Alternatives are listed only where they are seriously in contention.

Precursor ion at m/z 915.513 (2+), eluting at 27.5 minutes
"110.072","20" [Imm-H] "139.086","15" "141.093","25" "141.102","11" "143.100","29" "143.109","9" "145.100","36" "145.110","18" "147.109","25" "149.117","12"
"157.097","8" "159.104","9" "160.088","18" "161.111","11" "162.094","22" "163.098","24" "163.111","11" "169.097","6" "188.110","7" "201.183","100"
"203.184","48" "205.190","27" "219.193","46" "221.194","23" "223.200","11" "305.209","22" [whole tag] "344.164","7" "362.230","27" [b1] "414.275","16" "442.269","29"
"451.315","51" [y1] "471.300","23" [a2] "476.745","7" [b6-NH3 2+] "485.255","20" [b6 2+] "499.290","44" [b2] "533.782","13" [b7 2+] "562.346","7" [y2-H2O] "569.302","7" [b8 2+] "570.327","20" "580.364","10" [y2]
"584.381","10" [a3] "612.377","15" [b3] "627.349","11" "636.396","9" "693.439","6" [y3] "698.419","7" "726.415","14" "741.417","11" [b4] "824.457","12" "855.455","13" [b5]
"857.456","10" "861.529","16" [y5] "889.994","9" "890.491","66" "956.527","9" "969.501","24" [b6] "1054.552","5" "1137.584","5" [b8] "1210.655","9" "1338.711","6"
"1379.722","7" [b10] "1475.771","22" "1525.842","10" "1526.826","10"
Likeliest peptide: [iTRAQ8plex]-GHLENNPALEK[iTRAQ8plex] - confident, 99%
Elemental formula: C66[13C]14H132N22[15N]2O24; Theoretical neutral mass: 1829.0257 Da; Cleavages seen: 10 of 10; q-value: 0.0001; Precursor neutral mass: 1829.011 Da

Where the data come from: Biological source: Homo sapiens. Experimental condition: material: uterosacral ligament connective tissue. The sample was digested using trypsin. Tandem mass spectra were obtained on Q Exactive.